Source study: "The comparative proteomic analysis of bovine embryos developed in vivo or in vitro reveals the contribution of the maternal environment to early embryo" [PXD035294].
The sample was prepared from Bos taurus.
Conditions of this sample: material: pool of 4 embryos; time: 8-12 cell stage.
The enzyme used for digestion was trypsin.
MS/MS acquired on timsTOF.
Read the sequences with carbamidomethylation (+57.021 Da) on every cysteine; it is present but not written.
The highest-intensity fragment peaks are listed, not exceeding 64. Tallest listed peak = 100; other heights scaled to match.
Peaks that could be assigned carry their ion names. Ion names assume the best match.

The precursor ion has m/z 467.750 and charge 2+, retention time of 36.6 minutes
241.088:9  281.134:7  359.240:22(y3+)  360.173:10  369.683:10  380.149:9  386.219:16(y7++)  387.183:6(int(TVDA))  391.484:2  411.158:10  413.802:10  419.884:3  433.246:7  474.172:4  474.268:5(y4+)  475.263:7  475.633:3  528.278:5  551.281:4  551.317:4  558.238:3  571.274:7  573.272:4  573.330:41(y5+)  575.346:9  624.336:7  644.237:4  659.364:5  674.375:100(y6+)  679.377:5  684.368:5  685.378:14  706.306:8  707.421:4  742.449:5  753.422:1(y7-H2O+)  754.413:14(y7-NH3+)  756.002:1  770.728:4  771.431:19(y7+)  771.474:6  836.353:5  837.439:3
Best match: YPTVDALR (99%)
PTMs: none
Monoisotopic mass: 933.4920 Da
Species: Bos taurus